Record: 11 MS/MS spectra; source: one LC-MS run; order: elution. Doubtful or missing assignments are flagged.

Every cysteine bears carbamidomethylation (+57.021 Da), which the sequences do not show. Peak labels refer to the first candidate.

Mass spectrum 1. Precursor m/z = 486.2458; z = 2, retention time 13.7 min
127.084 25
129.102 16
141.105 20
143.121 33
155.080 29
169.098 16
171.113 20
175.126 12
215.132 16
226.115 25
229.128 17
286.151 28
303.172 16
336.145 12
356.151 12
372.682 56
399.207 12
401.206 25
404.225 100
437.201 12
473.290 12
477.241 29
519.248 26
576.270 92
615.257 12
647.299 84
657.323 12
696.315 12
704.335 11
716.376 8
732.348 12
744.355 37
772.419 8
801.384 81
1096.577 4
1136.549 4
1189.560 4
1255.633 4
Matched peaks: [(127.08, "internal-GP-CO"), (143.12, "a2"), (155.08, "internal-GP"), (171.11, "b2"), (226.12, "internal-GPA"), (229.13, "y2-NH3"), (286.15, "y3-NH3"), (303.17, "y3"), (372.68, "y8 2+"), (404.23, "y4"), (477.24, "precursor-H2O 2+"), (519.25, "y5"), (576.27, "y6"), (647.30, "y7"), (744.36, "y8"), (801.38, "y9")]
Candidate: GLGPAGDTGAR
Probability: 99%
Calculated monoisotopic mass: 970.4832 Da | Species: Oryctolagus cuniculus | Stretches of unproven order: G1-L2, G9-R11

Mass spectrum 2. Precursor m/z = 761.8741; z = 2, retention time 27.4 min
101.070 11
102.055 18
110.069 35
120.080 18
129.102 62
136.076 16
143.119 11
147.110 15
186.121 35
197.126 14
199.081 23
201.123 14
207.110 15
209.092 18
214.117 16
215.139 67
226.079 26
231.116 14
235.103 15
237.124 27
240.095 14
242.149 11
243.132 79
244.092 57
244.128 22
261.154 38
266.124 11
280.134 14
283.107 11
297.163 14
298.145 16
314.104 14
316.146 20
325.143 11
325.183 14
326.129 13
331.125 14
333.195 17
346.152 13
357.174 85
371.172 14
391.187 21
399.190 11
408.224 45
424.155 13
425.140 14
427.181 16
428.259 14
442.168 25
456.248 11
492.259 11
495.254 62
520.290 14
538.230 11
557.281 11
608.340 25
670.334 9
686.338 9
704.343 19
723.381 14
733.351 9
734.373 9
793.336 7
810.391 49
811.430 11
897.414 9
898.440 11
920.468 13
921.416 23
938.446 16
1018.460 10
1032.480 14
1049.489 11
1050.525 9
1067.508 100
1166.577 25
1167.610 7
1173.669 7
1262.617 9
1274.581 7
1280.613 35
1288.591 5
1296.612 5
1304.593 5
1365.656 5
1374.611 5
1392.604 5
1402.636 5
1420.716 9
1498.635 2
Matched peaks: [(101.07, "immonium Q"), (102.06, "immonium E"), (120.08, "immonium F"), (129.10, "y1-H2O"), (147.11, "y1"), (186.12, "internal-NV-CO"), (201.12, "internal-LS"), (214.12, "internal-NV"), (215.14, "a2"), (226.08, "internal-EN-H2O"), (243.13, "b2"), (244.09, "internal-EN"), (244.13, "y2-NH3"), (261.15, "y2"), (331.13, "internal-QSD"), (357.17, "b3"), (408.22, "y3"), (456.25, "b4"), (495.25, "y4"), (608.34, "y5"), (723.38, "y6"), (810.39, "y7"), (921.42, "y8-NH3"), (938.45, "y8"), (1049.49, "y9-H2O"), (1067.51, "y9"), (1166.58, "y10"), (1262.62, "y11-H2O"), (1280.61, "y11"), (1392.60, "y12-NH3")]
Candidate: IENVEQSDLSFNK
Probability: 99%
Calculated monoisotopic mass: 1521.7311 Da | Species: Oryctolagus cuniculus | Stretches of unproven order: I1-E2

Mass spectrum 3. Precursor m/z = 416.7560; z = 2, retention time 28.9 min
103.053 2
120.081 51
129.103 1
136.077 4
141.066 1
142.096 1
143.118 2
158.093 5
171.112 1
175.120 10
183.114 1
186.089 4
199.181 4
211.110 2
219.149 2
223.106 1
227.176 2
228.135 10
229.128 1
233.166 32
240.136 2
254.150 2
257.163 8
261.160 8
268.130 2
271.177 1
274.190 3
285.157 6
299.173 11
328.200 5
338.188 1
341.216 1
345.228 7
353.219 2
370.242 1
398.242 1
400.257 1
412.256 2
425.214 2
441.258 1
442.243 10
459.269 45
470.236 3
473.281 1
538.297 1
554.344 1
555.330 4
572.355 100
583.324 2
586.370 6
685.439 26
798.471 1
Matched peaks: [(120.08, "immonium F"), (158.09, "y1-NH3"), (175.12, "y1"), (186.09, "internal-NA"), (199.18, "internal-LI-CO"), (227.18, "internal-LI"), (228.14, "internal-IN"), (233.17, "a2"), (257.16, "y2-NH3"), (261.16, "b2"), (274.19, "y2"), (285.16, "internal-NAV"), (299.17, "internal-INA"), (328.20, "y3-NH3"), (345.23, "y3"), (398.24, "internal-INAV"), (412.26, "internal-LINA"), (441.26, "y4-H2O"), (442.24, "y4-NH3"), (459.27, "y4"), (555.33, "y5-NH3"), (572.36, "y5"), (685.44, "y6")]
Candidate: FLINAVR
Probability: 80%
Also possible: FLLNAVR (confidence 20%)

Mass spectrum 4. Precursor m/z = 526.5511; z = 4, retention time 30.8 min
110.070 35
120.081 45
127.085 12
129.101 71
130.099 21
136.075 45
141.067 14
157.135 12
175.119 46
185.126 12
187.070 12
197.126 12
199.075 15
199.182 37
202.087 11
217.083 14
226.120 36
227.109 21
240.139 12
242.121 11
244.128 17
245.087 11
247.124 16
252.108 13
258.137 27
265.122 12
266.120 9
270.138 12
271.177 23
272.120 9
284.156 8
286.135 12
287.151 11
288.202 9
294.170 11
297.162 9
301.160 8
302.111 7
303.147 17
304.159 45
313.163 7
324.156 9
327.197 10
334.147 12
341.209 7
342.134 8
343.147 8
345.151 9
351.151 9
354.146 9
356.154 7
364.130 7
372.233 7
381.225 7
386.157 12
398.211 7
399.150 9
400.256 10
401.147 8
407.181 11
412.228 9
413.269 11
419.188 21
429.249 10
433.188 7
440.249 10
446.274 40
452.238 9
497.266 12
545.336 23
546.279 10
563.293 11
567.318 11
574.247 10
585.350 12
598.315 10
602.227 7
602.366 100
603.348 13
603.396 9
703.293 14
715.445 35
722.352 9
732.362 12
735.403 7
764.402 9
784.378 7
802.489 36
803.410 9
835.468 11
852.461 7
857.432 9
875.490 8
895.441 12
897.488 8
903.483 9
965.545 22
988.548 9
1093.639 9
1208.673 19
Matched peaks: [(136.08, "immonium Y"), (175.12, "y1"), (199.18, "a2"), (226.12, "internal-GVS-H2O"), (244.13, "internal-GVS"), (271.18, "y2-NH3"), (288.20, "y2"), (429.25, "y4-NH3"), (440.25, "internal-PVKD"), (446.27, "y4"), (497.27, "b10-NH3 2+"), (545.34, "y5"), (602.37, "y6"), (715.45, "y7"), (802.49, "y8"), (903.48, "y17 2+"), (965.55, "y9"), (1093.64, "y10"), (1208.67, "y11")]
Candidate: LLADTGPVKDKYSLGVSAIR
Probability: 99%
Calculated monoisotopic mass: 2102.1736 Da | Species: Oryctolagus cuniculus | Stretches of unproven order: L1-A3, D4-K9, S17-A18

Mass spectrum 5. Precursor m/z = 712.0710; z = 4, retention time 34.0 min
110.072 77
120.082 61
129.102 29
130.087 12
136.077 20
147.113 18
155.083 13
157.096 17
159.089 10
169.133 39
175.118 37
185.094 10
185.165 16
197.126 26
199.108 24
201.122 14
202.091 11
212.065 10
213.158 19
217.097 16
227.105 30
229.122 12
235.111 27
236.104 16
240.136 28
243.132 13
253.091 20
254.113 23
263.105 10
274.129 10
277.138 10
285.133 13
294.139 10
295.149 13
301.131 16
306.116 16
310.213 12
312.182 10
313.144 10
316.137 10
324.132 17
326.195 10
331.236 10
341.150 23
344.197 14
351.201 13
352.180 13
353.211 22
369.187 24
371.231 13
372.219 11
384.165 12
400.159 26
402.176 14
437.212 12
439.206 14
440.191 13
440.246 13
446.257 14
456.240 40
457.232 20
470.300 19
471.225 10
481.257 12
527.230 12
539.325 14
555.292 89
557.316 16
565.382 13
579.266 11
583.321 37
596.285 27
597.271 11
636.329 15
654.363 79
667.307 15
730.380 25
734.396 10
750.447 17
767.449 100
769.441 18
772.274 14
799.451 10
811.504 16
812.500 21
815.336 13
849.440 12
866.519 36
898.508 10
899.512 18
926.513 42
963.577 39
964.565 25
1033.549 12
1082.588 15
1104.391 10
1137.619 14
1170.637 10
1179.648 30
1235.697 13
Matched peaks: [(110.07, "immonium H"), (120.08, "immonium F"), (129.10, "y1-H2O"), (130.09, "y1-NH3"), (136.08, "immonium Y"), (147.11, "y1"), (235.11, "a2"), (263.11, "b2"), (331.24, "y3"), (446.26, "y4"), (583.32, "y5"), (730.38, "y6"), (926.51, "y8"), (1082.59, "y10"), (1179.65, "y11")]
Candidate: FDPENNSDDACTYHPGVPVFHDALK
Probability: 90%
Calculated monoisotopic mass: 2844.2450 Da | Species: Oryctolagus cuniculus | Stretches of unproven order: F1-D2, P3-H14, G16-V17, P18-V19, A23-L24

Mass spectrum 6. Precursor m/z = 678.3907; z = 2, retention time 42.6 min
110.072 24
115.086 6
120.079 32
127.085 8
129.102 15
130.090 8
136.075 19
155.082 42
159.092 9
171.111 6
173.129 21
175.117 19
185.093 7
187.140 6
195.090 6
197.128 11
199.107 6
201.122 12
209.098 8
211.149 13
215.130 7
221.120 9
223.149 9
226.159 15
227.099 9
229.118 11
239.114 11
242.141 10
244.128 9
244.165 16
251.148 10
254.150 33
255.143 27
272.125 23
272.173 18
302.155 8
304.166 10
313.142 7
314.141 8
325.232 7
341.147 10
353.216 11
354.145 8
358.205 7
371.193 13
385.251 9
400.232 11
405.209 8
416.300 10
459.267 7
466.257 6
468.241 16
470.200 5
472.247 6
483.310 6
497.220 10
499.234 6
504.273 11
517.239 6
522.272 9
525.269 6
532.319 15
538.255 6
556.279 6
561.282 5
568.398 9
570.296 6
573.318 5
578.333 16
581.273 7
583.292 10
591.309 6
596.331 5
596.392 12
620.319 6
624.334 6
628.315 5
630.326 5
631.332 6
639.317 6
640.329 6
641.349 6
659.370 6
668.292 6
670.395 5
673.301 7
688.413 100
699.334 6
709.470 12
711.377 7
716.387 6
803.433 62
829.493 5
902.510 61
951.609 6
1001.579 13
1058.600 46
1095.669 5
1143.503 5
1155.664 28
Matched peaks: [(120.08, "immonium F"), (173.13, "a2"), (175.12, "y1"), (201.12, "b2"), (254.15, "internal-PGV"), (255.14, "y2-NH3"), (272.13, "internal-VDG"), (272.17, "y2"), (304.17, "internal-GVF"), (353.22, "internal-PGVV"), (371.19, "internal-GVVD"), (385.25, "y3"), (525.27, "internal-PGVVDG"), (532.32, "y4"), (578.33, "y11 2+"), (688.41, "y6"), (803.43, "y7"), (902.51, "y8"), (1001.58, "y9"), (1058.60, "y10"), (1155.66, "y11")]
Candidate: SIPGVVDGVFLPR
Probability: 99%
Calculated monoisotopic mass: 1354.7609 Da | Stretches of unproven order: S1-I2, G8-V9

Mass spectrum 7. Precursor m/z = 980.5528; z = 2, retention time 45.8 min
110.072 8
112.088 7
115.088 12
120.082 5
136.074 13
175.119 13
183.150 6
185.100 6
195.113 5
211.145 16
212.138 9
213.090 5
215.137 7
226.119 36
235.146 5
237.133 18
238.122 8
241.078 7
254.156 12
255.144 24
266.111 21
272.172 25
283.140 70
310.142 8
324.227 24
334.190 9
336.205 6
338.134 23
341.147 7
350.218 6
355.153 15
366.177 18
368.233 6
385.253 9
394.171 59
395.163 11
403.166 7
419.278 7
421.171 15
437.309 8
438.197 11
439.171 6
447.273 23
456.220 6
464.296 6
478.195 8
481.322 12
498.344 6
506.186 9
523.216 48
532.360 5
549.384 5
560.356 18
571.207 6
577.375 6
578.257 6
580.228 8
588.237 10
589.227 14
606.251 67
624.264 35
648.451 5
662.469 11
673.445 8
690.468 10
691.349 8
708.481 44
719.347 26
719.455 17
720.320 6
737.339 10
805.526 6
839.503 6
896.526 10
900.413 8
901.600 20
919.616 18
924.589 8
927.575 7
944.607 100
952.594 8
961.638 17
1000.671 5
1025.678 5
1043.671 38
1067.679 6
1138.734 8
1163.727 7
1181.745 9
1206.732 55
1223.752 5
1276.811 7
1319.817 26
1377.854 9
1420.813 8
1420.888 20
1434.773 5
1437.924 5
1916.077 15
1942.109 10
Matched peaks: [(112.09, "immonium R-NH3"), (136.07, "immonium Y"), (175.12, "y1"), (183.15, "internal-PL-CO"), (211.15, "internal-PL"), (215.14, "internal-TL"), (226.12, "internal-PQ"), (238.12, "a3"), (255.14, "y2-NH3"), (266.11, "b3"), (272.17, "y2"), (283.14, "internal-GPQ"), (324.23, "internal-PLL"), (366.18, "a4"), (368.23, "y3-NH3"), (385.25, "y3"), (394.17, "b4"), (464.30, "internal-PRPL"), (481.32, "y8 2+"), (498.34, "y4"), (506.19, "b5-NH3"), (523.22, "b5"), (606.25, "b6-H2O"), (624.26, "b6"), (690.47, "internal-PRPLLL"), (708.48, "y6"), (719.35, "b7-H2O"), (719.46, "y12 2+"), (720.32, "b7-NH3"), (737.34, "b7"), (839.50, "y14-NH3 2+"), (896.53, "y15 2+"), (900.41, "b8"), (944.61, "y8-NH3"), (961.64, "y8"), (1043.67, "y9-NH3"), (1206.73, "y10-NH3"), (1223.75, "y10"), (1319.82, "y11-NH3"), (1420.89, "y12-NH3")]
Candidate: [Gln->pyro-Glu]-QGPQETLYVPRPLLLPR
Probability: 99%
Calculated monoisotopic mass: 1959.0942 Da | Species: Oryctolagus cuniculus | Stretches of unproven order: Q1-G2, P10-R11, P12-L13

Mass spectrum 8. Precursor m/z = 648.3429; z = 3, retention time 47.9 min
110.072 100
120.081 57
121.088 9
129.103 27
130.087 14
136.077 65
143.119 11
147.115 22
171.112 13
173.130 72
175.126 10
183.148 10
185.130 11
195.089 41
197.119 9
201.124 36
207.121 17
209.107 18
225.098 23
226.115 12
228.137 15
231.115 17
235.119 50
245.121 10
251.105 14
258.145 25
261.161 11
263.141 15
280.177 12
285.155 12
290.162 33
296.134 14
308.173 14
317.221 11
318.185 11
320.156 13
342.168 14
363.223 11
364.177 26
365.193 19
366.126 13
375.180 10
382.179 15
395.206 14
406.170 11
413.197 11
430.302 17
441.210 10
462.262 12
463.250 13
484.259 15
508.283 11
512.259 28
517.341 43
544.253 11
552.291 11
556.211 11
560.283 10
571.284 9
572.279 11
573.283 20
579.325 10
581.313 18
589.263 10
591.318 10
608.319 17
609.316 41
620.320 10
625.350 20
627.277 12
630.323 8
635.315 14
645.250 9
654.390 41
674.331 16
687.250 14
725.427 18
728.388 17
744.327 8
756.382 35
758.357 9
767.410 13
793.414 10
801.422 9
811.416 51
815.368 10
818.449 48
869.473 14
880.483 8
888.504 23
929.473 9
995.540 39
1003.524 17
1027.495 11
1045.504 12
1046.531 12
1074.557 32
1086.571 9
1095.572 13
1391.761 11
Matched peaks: [(110.07, "immonium H"), (120.08, "immonium F"), (129.10, "y1-H2O"), (130.09, "y1-NH3"), (136.08, "immonium Y"), (147.12, "y1"), (228.14, "internal-GIG"), (258.15, "internal-SLG"), (296.13, "internal-AHS"), (308.17, "internal-HGI"), (317.22, "y3"), (318.19, "internal-IGF"), (363.22, "y7 2+"), (364.18, "b3-H2O"), (365.19, "internal-HGIG"), (395.21, "internal-HSLG"), (430.30, "y4"), (517.34, "y5"), (552.29, "b5"), (609.32, "b6"), (654.39, "y6"), (725.43, "y7"), (728.39, "a7"), (756.38, "b7"), (869.47, "b8"), (888.50, "y8"), (1003.52, "y9"), (1074.56, "y10")]
Candidate: FPHGIGFLADYAHSLGLK
Probability: 99%
Calculated monoisotopic mass: 1942.0101 Da | Species: Oryctolagus cuniculus | Stretches of unproven order: F1-I5, G16-L17

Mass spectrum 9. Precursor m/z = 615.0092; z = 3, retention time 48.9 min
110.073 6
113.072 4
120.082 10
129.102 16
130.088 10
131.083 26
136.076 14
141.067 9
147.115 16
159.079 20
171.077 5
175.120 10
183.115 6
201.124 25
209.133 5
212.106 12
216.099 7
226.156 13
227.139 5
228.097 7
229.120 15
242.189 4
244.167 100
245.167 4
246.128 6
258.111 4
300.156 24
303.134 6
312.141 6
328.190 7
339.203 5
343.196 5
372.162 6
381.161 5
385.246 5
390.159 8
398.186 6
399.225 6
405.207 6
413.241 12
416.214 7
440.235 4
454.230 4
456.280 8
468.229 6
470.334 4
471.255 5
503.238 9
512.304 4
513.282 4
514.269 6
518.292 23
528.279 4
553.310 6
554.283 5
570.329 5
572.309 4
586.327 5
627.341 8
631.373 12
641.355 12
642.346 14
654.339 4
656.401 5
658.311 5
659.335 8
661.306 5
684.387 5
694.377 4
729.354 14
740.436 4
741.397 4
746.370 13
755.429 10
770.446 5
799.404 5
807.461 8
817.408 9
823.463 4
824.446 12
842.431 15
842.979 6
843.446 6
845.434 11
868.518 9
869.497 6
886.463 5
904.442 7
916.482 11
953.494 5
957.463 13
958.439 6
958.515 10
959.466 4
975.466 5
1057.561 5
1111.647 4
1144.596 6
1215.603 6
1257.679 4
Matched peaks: [(129.10, "y1-H2O"), (130.09, "y1-NH3"), (131.08, "a2"), (141.07, "b2-H2O"), (147.12, "y1"), (159.08, "b2"), (244.17, "a3"), (300.16, "internal-AVE"), (385.25, "b4"), (456.28, "b5"), (694.38, "y14 2+"), (807.46, "b10-H2O"), (842.98, "y17 2+"), (869.50, "y18-H2O 2+")]
Candidate: SALLAAAGAVEATESLLQK
Probability: 60%

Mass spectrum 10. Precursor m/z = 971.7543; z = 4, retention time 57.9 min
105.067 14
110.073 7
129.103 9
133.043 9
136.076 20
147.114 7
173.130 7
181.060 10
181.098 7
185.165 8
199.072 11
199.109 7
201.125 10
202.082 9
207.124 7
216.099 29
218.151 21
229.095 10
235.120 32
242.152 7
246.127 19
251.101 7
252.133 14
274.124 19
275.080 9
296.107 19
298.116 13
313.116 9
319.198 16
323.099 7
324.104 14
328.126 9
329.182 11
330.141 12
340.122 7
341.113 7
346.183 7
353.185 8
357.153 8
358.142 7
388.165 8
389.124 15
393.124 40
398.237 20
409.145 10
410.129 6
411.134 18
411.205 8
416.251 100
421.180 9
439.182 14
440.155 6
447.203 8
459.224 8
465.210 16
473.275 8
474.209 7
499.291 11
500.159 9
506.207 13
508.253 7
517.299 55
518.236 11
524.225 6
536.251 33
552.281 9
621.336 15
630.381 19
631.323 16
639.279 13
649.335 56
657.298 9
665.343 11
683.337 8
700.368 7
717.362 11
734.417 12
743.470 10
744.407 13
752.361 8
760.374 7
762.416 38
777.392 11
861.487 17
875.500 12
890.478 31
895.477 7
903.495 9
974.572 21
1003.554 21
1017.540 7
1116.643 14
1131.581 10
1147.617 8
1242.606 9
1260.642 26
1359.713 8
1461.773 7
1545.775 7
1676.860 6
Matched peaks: [(110.07, "immonium H"), (129.10, "y1-H2O"), (133.04, "immonium C(cam)"), (136.08, "immonium Y"), (147.11, "y1"), (199.07, "b2-NH3"), (201.13, "y2-NH3"), (216.10, "b2"), (218.15, "y2"), (313.12, "b3-NH3"), (319.20, "y3"), (330.14, "b3"), (388.17, "internal-NCI"), (389.12, "internal-NNC"), (393.12, "internal-CYS-H2O"), (398.24, "y4-H2O"), (411.13, "internal-CYS"), (416.25, "y4"), (465.21, "internal-PHTE"), (499.29, "y5-H2O"), (517.30, "y5"), (536.25, "internal-VLCY"), (630.38, "y6"), (649.34, "internal-PHTEAL"), (743.47, "y7"), (895.48, "b17 2+"), (903.50, "y8"), (1017.54, "y9"), (1131.58, "y10"), (1242.61, "y11-H2O"), (1260.64, "y11"), (1359.71, "y12"), (1545.78, "b15-H2O"), (1676.86, "b16")]
Candidate: SQNSGSLLQLPHTEALLVLCYSIVENNCIITPTAK
Probability: 90%
Calculated monoisotopic mass: 3882.9860 Da | Species: Oryctolagus cuniculus | Stretches of unproven order: S1-Q2, S4-L16, V18-I23

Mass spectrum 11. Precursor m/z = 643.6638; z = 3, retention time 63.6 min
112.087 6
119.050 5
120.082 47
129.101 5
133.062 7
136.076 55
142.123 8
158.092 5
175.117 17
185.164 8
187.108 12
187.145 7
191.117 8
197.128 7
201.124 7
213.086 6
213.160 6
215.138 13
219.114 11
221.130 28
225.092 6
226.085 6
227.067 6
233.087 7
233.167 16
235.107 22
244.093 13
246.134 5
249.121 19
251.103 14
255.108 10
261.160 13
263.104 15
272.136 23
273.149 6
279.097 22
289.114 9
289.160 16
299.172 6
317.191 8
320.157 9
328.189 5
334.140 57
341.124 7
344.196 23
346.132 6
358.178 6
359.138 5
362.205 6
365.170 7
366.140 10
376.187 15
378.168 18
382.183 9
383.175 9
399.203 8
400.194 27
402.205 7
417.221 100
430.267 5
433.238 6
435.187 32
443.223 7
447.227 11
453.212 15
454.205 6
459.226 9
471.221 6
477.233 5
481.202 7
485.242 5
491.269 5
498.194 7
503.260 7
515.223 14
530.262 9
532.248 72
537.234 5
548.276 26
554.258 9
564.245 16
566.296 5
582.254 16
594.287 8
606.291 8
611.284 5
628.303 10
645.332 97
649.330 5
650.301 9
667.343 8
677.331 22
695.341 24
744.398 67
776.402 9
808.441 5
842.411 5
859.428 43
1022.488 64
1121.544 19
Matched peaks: [(112.09, "immonium R-NH3"), (120.08, "immonium F"), (136.08, "immonium Y"), (158.09, "y1-NH3"), (175.12, "y1"), (185.16, "internal-LV-CO"), (187.15, "a2"), (191.12, "internal-FA-CO"), (197.13, "b2-H2O"), (213.16, "internal-LV"), (215.14, "b2"), (219.11, "internal-FA"), (221.13, "internal-TF-CO"), (235.11, "internal-DF-CO"), (244.09, "internal-DQ"), (249.12, "internal-TF"), (251.10, "internal-YD-CO"), (261.16, "internal-FL"), (263.10, "internal-DF"), (272.14, "y2-NH3"), (279.10, "internal-YD"), (289.16, "y2"), (328.19, "internal-DVL"), (334.14, "internal-FAD"), (344.20, "b3-H2O"), (362.21, "b3"), (376.19, "internal-DFL"), (378.17, "internal-VYD"), (400.19, "y3-NH3"), (417.22, "y3"), (433.24, "b4"), (435.19, "internal-TFAD"), (471.22, "internal-LDQN"), (477.23, "internal-VYDV"), (515.22, "y4-NH3"), (530.26, "b5-H2O"), (532.25, "y4"), (548.28, "b5"), (628.30, "y5-NH3"), (645.33, "y5"), (667.34, "a6"), (677.33, "b6-H2O"), (695.34, "b6"), (744.40, "y6"), (842.41, "y7-NH3"), (859.43, "y7"), (1022.49, "y8"), (1121.54, "y9")]
Candidate: ITFADFLVYDVLDQNR
Probability: 99%
Calculated monoisotopic mass: 1927.9680 Da | Stretches of unproven order: I1-T2

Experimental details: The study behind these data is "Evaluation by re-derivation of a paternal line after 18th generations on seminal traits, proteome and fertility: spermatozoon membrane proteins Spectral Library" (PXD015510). The sample was sourced from Oryctolagus cuniculus cuniculus. The study asks whether 18 generations of selection for daily growth in a paternal rabbit line changed seminal traits, seminal plasma and sperm proteome, and fertility, comparing two groups re-derived from vitrified embryos. This dataset is the spectral library for spermatozoon membrane proteins, built from a pool of all membrane samples. Recorded for this sample: strain: paternal line R; material: spermatozoa. Peptides were generated by digestion with trypsin. The mass spectrometer was TripleTOF 5600.